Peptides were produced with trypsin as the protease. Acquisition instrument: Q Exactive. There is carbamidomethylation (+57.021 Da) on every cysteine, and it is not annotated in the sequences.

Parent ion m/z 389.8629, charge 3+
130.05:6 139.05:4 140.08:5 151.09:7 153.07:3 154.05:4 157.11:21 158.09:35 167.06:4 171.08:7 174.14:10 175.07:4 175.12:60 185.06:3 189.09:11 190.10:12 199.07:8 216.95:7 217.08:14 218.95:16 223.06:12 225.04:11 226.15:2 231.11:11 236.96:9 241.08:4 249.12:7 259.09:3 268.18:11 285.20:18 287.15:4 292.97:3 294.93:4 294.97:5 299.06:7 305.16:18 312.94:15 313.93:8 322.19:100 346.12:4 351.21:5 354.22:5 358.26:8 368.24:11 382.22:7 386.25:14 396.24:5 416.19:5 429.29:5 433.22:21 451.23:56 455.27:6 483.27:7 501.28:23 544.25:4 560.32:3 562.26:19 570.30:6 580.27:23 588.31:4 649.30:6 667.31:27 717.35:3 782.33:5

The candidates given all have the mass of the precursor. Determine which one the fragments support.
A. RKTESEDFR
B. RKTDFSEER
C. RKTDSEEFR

C, namely RKTDSEEFR.

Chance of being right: 0.99
Matched peaks: {"y1-H2O": 157.11, "y1-NH3": 158.09, "y1": 175.12, "internal TD-CO": 189.09, "internal TD-H2O": 199.07, "internal TD": 217.08, "internal EE-H2O": 241.08, "internal EE": 259.09, "b2-NH3": 268.18, "b2": 285.20, "y2-NH3": 305.16, "y2": 322.19, "internal SEE": 346.12, "a3": 358.26, "b3-H2O": 368.24, "b3": 386.25, "y3-H2O": 433.22, "y3": 451.23, "b4-H2O": 483.27, "b4": 501.28, "a5": 560.32, "y4-H2O": 562.26, "b5-H2O": 570.30, "y4": 580.27, "b5": 588.31, "y5-H2O": 649.30, "y5": 667.31, "b6": 717.35, "y6": 782.33}